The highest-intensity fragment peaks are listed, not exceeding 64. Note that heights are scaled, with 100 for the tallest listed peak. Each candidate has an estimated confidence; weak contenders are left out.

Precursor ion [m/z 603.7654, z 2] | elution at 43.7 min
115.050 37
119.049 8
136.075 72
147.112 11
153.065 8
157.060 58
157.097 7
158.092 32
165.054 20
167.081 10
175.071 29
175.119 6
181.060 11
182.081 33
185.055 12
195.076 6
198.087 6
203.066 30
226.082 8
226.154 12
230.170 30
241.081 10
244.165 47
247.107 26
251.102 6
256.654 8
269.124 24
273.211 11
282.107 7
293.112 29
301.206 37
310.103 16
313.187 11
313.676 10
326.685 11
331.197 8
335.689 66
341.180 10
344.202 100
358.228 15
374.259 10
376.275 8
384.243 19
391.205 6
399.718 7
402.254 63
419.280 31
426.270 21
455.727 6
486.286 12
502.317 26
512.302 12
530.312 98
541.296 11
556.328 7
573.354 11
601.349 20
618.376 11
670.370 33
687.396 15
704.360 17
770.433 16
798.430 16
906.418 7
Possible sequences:
1. [TMT6plex]-ATQAS[Phospho]QEY - 0.99
Calculated monoisotopic mass: 1205.5168 Da
Explained intensity: 38%
Backbone bonds with an ion: 5 of 7
Neutral mass: 1205.516 Da
Residues the ladder does not order: S5-E7
Identified fragments:
530.312: b(3)+
136.075: imm(Y)
402.254: b(2)+
301.206: b(1)+
182.081: y(1)+
670.370: b(5)-H3PO4+
230.170: whole tag
293.112: y(2)-H2O+
502.317: a(3)+
601.349: b(4)+
384.243: b(2)-H2O+
798.430: b(6)-H3PO4+
512.302: b(3)-H2O+
573.354: a(4)+
273.211: a(1)+
374.259: a(2)+

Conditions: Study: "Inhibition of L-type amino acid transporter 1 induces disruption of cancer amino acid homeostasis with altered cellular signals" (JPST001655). Origin (species): Homo sapiens. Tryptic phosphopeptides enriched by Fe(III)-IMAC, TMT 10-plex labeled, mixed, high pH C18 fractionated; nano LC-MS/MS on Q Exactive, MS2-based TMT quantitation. Sample conditions: material: biliary tract cancer cells; strain: KKU-100; time: 15 min; extract: Fe(III)-IMAC phosphopeptide enrichment. Digest: trypsin. Run on Q Exactive.